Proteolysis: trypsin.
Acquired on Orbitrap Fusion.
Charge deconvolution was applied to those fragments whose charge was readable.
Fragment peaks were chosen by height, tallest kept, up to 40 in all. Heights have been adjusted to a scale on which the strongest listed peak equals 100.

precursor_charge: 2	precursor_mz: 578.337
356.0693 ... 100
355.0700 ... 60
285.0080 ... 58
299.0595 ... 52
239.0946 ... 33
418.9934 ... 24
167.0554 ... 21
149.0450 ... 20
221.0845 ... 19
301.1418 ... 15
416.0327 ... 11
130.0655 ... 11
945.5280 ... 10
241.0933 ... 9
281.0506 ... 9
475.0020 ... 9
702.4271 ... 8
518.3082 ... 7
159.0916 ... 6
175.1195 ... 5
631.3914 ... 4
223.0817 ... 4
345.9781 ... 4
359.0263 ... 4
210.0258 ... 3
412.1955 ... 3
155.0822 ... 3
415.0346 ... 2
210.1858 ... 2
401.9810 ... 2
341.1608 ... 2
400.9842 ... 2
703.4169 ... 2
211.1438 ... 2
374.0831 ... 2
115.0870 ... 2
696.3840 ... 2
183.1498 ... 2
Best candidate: LPGWALPFVR (prob. 90%)
Formula: C58H86N14O11; Calculated mass: 1154.6600 Da; Bonds covered: 5 of 9; Residues the ladder does not order: L1-P2, G3-W4, P7-V9
Fragment assignments: 945.5280 = y8, 702.4271 = y6, 518.3082 = y4, 159.0916 = W immonium, 175.1195 = y1, 631.3914 = y5, 211.1438 = b2, 183.1498 = a2